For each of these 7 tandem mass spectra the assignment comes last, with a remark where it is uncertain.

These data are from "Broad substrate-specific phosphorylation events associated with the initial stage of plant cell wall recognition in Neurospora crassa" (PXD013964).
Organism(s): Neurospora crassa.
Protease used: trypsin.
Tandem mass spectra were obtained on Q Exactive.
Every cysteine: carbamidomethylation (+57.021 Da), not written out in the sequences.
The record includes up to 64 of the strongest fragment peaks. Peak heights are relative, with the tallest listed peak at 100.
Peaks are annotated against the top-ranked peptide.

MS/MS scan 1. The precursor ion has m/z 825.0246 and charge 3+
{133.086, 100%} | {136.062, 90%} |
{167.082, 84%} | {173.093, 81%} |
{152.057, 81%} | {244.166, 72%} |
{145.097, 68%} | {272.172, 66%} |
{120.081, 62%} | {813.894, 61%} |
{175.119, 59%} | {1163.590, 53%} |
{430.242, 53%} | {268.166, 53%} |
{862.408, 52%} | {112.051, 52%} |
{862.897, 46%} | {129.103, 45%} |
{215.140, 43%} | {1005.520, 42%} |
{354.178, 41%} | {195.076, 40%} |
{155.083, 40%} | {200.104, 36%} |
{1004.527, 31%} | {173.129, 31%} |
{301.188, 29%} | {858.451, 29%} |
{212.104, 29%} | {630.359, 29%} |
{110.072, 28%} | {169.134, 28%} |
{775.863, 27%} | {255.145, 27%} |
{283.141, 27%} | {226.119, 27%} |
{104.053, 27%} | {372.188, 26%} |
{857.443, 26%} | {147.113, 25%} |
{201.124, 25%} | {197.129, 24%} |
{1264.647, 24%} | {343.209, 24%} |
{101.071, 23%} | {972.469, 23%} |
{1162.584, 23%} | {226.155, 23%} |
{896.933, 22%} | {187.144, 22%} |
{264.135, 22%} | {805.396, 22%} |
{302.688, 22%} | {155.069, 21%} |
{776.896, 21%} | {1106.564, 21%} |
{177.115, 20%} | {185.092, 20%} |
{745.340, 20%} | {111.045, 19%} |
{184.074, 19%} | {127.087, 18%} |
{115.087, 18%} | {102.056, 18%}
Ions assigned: 147.113: y1+ | 244.166: y2+ | 1106.564: y9+ | 1163.590: y10+ | 862.897: y15++ | 173.093: b2+ | 372.188: b5+ | 129.103: y1-H2O+ | 226.155: y2-H2O+ | 813.894: y15-H3PO4++ | 155.083: b2-H2O+ | 226.119: b3-H2O+ | 283.141: b4-H2O+ | 354.178: b5-H2O+ | 145.097: a2+ | 200.104: internal-AAG | 102.056: E immonium | 120.081: F immonium
Proposed peptide: TAAGALPS[Phospho]PPAES[Phospho]GSEVDRFEPK (confidence 0.85)
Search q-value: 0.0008 | Observed mass: 2472.052 Da

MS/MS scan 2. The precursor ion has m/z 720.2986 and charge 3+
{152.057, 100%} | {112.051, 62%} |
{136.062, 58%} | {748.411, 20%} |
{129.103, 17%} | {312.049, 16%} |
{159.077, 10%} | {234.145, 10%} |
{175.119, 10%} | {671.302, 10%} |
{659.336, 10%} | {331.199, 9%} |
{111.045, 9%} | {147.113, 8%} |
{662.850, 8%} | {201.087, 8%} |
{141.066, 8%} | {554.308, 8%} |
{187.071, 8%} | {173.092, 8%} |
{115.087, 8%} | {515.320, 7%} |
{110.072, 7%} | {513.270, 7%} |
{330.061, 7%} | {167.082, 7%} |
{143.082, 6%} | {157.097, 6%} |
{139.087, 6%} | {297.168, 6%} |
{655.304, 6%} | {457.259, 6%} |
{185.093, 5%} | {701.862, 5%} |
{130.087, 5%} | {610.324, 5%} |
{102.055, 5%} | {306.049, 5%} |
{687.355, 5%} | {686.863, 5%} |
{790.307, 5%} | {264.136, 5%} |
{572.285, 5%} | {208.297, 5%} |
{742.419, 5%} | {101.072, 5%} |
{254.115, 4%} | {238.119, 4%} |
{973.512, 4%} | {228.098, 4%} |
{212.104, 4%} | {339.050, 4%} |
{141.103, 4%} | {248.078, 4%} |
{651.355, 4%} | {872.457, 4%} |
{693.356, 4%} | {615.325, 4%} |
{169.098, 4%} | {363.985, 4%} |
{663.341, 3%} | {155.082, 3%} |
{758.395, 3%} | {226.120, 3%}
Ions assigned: 147.113: y1+ | 234.145: y2+ | 331.199: y3+ | 659.336: y6+ | 201.087: b2+ | 129.103: y1-H2O+ | 130.087: y1-NH3+ | 157.097: y3-H2O++ | 513.270: y10-H3PO4++ | 610.324: y12-H3PO4++ | 173.092: a2+ | 101.072: Q immonium | 102.055: E immonium
Proposed peptide: AESSASAAS[Phospho]PPS[Phospho]PTVAQEPSK (confidence 0.45); AESSASAAS[Phospho]PPSPT[Phospho]VAQEPSK (confidence 0.10); AESS[Phospho]ASAASPPS[Phospho]PTVAQEPSK (confidence 0.10); AESSAS[Phospho]AASPPS[Phospho]PTVAQEPSK (confidence 0.05)
The peaks do not settle the modification site.
Observed mass: 2157.874 Da

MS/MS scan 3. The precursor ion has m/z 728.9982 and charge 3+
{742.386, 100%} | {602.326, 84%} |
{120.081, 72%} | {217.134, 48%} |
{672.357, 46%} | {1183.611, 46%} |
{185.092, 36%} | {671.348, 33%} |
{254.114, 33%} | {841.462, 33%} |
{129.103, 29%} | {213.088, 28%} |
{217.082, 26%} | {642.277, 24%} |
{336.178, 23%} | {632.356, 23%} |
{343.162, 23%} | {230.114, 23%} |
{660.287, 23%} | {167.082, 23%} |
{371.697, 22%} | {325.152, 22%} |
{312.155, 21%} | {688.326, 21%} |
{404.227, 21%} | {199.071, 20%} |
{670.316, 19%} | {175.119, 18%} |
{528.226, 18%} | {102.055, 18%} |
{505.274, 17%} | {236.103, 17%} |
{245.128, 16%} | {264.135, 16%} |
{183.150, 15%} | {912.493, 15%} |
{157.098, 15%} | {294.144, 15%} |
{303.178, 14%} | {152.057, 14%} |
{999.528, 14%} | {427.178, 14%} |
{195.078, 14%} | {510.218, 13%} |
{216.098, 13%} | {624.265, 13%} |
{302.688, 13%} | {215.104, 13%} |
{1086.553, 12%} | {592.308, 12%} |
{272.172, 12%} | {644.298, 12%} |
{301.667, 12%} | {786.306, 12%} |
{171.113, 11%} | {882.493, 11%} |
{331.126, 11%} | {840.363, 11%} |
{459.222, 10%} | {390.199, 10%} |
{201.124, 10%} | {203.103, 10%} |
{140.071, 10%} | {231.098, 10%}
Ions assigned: 175.119: y1+ | 303.178: y3+ | 404.227: y4+ | 505.274: y5+ | 602.326: y6+ | 301.667: y6++ | 840.363: y8+ | 231.098: b2+ | 660.287: b6+ | 671.348: y7-H3PO4+ | 336.178: y7-H3PO4++ | 742.386: y8-H3PO4+ | 371.697: y8-H3PO4++ | 841.462: y9-H3PO4+ | 912.493: y10-H3PO4+ | 999.528: y11-H3PO4+ | 1086.553: y12-H3PO4+ | 1183.611: y13-H3PO4+ | 592.308: y13-H3PO4++ | 213.088: b2-H2O+ | 312.155: b3-H2O+ | 528.226: b5-H2O+ | 642.277: b6-H2O+ | 102.055: a1+ | 203.103: a2+ | 157.098: internal-PS-CO | 167.082: internal-PS-H2O | 171.113: internal-AV | 185.092: internal-PS | 199.071: internal-DT-H2O | 201.124: internal-TV | 215.104: internal-VD | 216.098: internal-TN | 217.082: internal-DT | 217.134: internal-PF-CO | 230.114: internal-TAG | 245.128: internal-PF | 331.126: internal-DTN | 343.162: internal-PSSA | 120.081: F immonium
Proposed peptide: ETVDTNPFPSSAVAS[Phospho]PTTAGR (confidence 0.99)
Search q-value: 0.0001 | Observed mass: 2183.973 Da

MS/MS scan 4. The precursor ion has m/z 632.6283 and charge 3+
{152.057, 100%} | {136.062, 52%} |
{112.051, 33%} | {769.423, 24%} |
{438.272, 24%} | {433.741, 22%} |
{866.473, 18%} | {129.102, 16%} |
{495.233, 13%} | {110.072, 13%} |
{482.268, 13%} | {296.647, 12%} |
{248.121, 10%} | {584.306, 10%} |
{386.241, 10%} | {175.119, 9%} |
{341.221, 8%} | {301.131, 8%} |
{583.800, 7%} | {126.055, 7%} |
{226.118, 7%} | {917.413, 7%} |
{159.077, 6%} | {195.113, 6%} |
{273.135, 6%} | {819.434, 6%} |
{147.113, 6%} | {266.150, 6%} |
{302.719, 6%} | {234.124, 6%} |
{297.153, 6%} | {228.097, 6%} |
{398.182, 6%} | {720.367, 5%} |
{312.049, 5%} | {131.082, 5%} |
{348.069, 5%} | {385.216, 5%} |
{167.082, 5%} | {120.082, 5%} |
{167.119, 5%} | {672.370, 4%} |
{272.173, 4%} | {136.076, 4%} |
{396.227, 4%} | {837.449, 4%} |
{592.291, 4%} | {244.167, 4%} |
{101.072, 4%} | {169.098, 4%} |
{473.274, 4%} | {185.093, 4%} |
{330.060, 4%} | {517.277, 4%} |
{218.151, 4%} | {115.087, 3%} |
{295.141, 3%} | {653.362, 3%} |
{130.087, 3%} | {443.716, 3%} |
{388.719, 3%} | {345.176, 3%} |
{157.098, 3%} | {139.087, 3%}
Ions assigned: 147.113: y1+ | 244.167: y2+ | 341.221: y3+ | 438.272: y4+ | 301.131: b2+ | 398.182: b3+ | 495.233: b4+ | 248.121: b4++ | 592.291: b5+ | 296.647: b5++ | 345.176: b6++ | 129.102: y1-H2O+ | 130.087: y1-NH3+ | 443.716: b8-H3PO4++ | 273.135: a2+ | 517.277: internal-PPPPQ | 101.072: Q immonium | 110.072: H immonium | 136.076: Y immonium
Proposed peptide: HYPPPPQS[Phospho]AGSSATPPPK (confidence 0.45); HYPPPPQSAGSSAT[Phospho]PPPK (confidence 0.30); HYPPPPQSAGS[Phospho]SATPPPK (confidence 0.10); HYPPPPQSAGSS[Phospho]ATPPPK (confidence 0.10)
The peaks do not settle the modification site.
Observed mass: 1894.863 Da

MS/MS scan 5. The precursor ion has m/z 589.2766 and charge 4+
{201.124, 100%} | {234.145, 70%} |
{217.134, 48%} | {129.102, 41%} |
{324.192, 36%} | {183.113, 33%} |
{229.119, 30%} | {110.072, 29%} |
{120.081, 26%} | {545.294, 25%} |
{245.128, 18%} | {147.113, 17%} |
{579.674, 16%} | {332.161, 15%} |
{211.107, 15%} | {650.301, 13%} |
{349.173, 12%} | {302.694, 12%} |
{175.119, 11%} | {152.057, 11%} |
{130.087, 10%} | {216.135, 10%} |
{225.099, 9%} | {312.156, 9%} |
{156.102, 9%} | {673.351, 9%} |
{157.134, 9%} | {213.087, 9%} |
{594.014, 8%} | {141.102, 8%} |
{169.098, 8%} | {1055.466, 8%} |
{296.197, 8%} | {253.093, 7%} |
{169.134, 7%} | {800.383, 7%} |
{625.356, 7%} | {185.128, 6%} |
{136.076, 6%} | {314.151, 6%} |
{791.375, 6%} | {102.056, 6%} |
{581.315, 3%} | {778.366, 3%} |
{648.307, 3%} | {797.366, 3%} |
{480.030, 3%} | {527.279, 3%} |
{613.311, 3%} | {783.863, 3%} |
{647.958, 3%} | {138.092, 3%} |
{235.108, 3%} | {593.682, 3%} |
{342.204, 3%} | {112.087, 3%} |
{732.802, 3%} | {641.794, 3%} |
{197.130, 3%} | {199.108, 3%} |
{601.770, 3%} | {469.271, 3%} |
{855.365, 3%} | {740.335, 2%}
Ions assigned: 147.113: y1+ | 234.145: y2+ | 349.173: y3+ | 545.294: y5+ | 740.335: y13++ | 647.958: y17+++ | 229.119: b2+ | 342.204: b3+ | 129.102: y1-H2O+ | 130.087: y1-NH3+ | 216.135: y2-H2O+ | 527.279: y5-H2O+ | 800.383: y15-H3PO4++ | 211.107: b2-H2O+ | 324.192: b3-H2O+ | 102.056: a1+ | 201.124: a2+ | 141.102: internal-AP-CO | 157.134: internal-LA-CO | 169.098: internal-AP | 169.134: internal-PV-CO | 185.128: internal-LA | 197.130: internal-PV | 217.134: internal-PF-CO | 225.099: internal-SH | 235.108: internal-FS | 245.128: internal-PF | 312.156: internal-PVD | 314.151: internal-PFS-H2O | 332.161: internal-PFS | 110.072: H immonium | 112.087: R-NH3 immonium | 120.081: F immonium
Proposed peptide: EVLAPFSMSHTNGRTT[Phospho]PVDSK (confidence 0.50); EVLAPFSMS[Phospho]HTNGRTTPVDSK (confidence 0.15); EVLAPFSMSHTNGRT[Phospho]TPVDSK (confidence 0.10); EVLAPFSMSHT[Phospho]NGRTTPVDSK (confidence 0.10)
The peaks do not settle the modification site.
Observed mass: 2353.077 Da

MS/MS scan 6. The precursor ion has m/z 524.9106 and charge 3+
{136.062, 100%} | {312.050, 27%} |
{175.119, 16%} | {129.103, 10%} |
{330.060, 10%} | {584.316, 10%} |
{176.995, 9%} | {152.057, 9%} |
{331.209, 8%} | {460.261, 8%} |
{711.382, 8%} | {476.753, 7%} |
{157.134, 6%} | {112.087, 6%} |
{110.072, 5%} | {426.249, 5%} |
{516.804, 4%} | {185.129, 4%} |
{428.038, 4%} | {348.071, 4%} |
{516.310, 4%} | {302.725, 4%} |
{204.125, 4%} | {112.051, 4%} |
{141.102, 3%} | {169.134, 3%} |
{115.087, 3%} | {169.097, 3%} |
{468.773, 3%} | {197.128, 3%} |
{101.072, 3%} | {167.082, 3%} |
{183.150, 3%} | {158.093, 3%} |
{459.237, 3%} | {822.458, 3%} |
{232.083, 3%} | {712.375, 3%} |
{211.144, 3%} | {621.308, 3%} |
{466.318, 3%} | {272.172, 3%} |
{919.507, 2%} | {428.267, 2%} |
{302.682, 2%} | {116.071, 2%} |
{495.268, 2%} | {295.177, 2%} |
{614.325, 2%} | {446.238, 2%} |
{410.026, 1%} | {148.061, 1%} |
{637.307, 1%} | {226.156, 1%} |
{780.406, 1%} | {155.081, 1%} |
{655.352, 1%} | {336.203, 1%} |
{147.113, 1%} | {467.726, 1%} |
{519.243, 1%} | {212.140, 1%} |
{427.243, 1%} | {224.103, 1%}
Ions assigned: 175.119: y1+ | 331.209: y3+ | 446.238: y4+ | 614.325: y6+ | 711.382: y7+ | 185.129: b2+ | 158.093: y1-NH3+ | 780.406: y8-H3PO4+ | 459.237: y9-H3PO4++ | 295.177: b3-H2O+ | 157.134: a2+ | 519.243: prec-NH3+++ | 101.072: Q immonium | 110.072: H immonium | 112.087: R-NH3 immonium
Proposed peptide: LAQSASHS[Phospho]PPADVGR (confidence 0.98)
Observed mass: 1571.710 Da

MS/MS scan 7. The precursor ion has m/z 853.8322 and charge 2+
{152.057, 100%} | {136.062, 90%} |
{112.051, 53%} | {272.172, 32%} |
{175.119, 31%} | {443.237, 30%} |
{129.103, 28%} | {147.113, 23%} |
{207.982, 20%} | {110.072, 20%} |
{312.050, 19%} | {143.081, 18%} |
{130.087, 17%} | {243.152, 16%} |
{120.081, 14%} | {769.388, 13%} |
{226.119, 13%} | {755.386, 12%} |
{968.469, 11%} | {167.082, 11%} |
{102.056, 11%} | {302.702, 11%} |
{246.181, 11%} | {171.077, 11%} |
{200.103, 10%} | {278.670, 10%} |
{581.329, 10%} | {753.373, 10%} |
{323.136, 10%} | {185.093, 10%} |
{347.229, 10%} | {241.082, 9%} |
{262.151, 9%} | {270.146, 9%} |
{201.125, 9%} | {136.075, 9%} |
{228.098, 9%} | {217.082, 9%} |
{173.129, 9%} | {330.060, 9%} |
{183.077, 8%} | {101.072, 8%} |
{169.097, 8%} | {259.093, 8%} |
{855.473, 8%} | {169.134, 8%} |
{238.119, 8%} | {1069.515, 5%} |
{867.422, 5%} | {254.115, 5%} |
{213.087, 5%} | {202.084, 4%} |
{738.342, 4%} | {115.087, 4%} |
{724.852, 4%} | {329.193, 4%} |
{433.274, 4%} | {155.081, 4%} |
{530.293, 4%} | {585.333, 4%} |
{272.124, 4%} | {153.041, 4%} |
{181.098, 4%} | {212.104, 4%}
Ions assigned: 147.113: y1+ | 246.181: y2+ | 347.229: y3+ | 581.329: y5+ | 753.373: y7+ | 867.422: y8+ | 968.469: y9+ | 1069.515: y10+ | 129.103: y1-H2O+ | 130.087: y1-NH3+ | 171.077: b2-H3PO4+ | 272.124: b3-H3PO4+ | 120.081: F immonium
Proposed peptide: TS[Phospho]TS[Phospho]TTTNGDSFTVK (confidence 0.30); TS[Phospho]TST[Phospho]TTNGDSFTVK (confidence 0.20); T[Phospho]STS[Phospho]TTTNGDSFTVK (confidence 0.10); T[Phospho]STST[Phospho]TTNGDSFTVK (confidence 0.05)
The peaks do not settle the modification site.
Observed mass: 1705.650 Da